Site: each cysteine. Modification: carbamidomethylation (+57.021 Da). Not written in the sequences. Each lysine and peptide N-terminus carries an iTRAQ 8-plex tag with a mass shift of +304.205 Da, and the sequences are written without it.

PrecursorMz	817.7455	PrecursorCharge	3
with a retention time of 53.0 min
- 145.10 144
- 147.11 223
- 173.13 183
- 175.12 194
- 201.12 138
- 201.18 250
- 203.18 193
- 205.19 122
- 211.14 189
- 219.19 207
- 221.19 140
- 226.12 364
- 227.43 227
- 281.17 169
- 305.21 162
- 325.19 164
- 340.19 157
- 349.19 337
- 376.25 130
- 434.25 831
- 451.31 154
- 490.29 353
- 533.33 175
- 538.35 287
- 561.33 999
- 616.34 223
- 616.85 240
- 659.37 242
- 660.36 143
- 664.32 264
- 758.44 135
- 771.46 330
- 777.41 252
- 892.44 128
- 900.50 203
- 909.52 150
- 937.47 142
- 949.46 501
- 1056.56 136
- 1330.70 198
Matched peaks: internal SL-CO at 173.13, y1 at 175.12, internal SL at 201.12, internal PL at 211.14, intact tag at 305.21, internal PLE at 340.19, y3 at 349.19, b2 at 490.29, a3 at 533.33, b3 at 561.33, y6 at 664.32, b5 at 771.46, y7 at 777.41, y8 at 892.44, b6 at 900.50, y18-NH3++ at 937.47, y9 at 949.46, b8-H2O at 1056.56
Likeliest peptide: GQAPLESSLDSLGDISLDSSR
Confidence: probable
Modified residues: only the fixed ones | Calculated mass: 2450.2443 Da | Bonds covered: 10 of 20 | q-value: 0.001 | Organism: Capra hircus

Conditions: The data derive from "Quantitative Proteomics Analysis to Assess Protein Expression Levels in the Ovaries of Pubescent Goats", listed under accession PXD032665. The origin of the sample is Capra hircus. Experimental condition: strain: Anhui white goat; material: ovary; itraq mix: prepubertal and pubertal ovaries. Proteolysis: trypsin. For these measurements the instrument was Q Exactive HF.